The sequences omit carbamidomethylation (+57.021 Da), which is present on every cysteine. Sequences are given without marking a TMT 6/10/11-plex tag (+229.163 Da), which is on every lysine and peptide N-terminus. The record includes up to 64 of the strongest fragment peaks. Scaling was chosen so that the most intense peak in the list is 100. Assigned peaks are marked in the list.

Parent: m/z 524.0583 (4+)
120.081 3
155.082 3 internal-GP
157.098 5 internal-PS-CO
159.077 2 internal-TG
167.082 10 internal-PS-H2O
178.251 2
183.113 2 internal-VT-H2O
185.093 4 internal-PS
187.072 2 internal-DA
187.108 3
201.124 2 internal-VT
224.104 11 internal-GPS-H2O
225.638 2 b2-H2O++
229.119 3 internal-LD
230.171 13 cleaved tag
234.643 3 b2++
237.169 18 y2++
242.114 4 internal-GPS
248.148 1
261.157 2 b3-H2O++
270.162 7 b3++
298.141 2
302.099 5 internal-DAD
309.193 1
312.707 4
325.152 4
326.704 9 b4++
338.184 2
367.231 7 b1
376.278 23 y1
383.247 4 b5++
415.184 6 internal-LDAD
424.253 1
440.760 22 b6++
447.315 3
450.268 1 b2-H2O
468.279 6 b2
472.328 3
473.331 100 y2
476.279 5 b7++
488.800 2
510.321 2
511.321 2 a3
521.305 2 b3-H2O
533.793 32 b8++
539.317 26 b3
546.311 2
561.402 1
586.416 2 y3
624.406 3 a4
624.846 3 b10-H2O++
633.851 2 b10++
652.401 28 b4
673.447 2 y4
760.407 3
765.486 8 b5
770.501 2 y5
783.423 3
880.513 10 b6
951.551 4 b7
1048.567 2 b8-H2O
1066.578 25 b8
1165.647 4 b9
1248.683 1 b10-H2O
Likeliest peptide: HTAILDADVTGPSIPK, 0.99
Calculated mass: 2092.1934 Da | Precursor error: +5.1 ppm | Share of listed intensity explained: 91% | Cleavages seen: 15 of 15 | Protein: Iron-sulfur cluster carrier protein (Dhaf_1985, B8FRB0) | Observed mass: 2092.204 Da | Cleavage: one end was not made by the enzyme | Order not shown by the fragments: none

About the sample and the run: The specimen is from Desulfitobacterium hafniense DCB-2. Recorded for this sample: strain: DCB-2; material: cells; extract: OFF-Gel peptide fraction; fraction: 04. The peptides result from digestion with trypsin. Precursors were fragmented using HCD; instrument: Orbitrap Fusion Lumos.